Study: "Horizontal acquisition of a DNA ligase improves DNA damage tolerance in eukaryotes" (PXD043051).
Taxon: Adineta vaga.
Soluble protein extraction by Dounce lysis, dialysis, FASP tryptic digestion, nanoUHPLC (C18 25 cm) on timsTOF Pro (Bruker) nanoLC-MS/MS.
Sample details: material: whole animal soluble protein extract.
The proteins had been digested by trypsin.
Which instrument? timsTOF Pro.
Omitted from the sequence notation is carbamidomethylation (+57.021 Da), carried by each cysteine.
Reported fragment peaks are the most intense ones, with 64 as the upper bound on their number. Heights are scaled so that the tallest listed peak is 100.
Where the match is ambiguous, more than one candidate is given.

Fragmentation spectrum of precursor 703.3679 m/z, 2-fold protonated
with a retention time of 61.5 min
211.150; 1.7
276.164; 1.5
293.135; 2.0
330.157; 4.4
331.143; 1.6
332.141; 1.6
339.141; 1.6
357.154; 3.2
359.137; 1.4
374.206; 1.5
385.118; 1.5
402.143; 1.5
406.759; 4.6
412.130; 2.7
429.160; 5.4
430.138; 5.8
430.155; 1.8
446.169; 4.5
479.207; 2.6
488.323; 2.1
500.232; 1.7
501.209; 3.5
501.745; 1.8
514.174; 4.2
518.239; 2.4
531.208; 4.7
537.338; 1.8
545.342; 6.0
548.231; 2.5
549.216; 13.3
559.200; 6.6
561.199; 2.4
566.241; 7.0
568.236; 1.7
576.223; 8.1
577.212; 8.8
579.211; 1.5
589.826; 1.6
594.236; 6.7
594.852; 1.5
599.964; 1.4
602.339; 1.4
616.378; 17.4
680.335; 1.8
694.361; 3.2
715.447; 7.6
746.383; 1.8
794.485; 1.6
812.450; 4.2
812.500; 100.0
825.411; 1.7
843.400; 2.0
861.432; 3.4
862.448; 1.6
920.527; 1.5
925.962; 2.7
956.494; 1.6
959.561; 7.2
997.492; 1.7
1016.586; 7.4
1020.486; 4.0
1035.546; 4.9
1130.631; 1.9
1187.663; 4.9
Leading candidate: SMGNGFPVAGLVTR - 99%
Modified residues: none
Monoisotopic mass: 1404.7184 Da
Precursor error: +2.0 ppm
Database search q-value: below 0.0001
Fragment annotation:
* 812.500 = y8
* 616.378 = y6
* 577.212 = b6-NH3
* 576.223 = b6-H2O
* 715.447 = y7
* 1016.586 = y10
* 959.561 = y9
* 566.241 = a6
* 594.236 = b6
* 545.342 = y5
* 430.138 = b5-NH3
* 429.160 = b5-H2O
* 1187.663 = y12
* 406.759 = y8²⁺
* 694.361 = precursor-H2O²⁺
* 488.323 = y4
* 1130.631 = y11
* 537.338 = internal PVAGLV
* 794.485 = y8-H2O
* 276.164 = y2